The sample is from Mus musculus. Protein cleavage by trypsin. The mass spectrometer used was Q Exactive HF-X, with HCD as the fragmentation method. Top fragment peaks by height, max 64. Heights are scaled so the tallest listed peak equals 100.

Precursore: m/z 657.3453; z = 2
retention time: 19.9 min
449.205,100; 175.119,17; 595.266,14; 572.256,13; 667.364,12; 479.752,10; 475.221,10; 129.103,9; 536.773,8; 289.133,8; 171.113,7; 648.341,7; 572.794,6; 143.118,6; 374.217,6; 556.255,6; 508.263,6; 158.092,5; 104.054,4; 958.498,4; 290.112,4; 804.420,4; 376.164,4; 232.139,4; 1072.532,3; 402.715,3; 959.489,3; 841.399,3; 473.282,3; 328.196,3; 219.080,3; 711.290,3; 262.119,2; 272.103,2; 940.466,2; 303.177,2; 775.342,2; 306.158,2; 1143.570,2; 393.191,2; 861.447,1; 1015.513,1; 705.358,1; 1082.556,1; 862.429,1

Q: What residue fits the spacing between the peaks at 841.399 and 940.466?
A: The two peaks differ by 99.067; this matches valine (V), residue mass 99.068.

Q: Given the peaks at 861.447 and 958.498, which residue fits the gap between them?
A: They sit 97.051 apart, and that matches proline (P) (residue mass 97.053).

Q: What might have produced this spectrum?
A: GLAGGPGHGHVAAGR (99%)

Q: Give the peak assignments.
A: 175.119 -> y1, 232.139 -> y2, 303.177 -> y3, 374.217 -> y4, 473.282 -> y5, 667.364 -> y7, 804.420 -> y8, 402.715 -> y8^2+, 861.447 -> y9, 958.498 -> y10, 479.752 -> y10^2+, 1015.513 -> y11, 508.263 -> y11^2+, 1072.532 -> y12, 536.773 -> y12^2+, 1143.570 -> y13, 171.113 -> b2, 841.399 -> b10, 940.466 -> b11, 1082.556 -> b13, 158.092 -> y1-NH3, 143.118 -> a2, 648.341 -> parent-H2O^2+

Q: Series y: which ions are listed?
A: y1, y2, y3, y4, y5, y7, y8, y9, y10, y11, y12 and y13.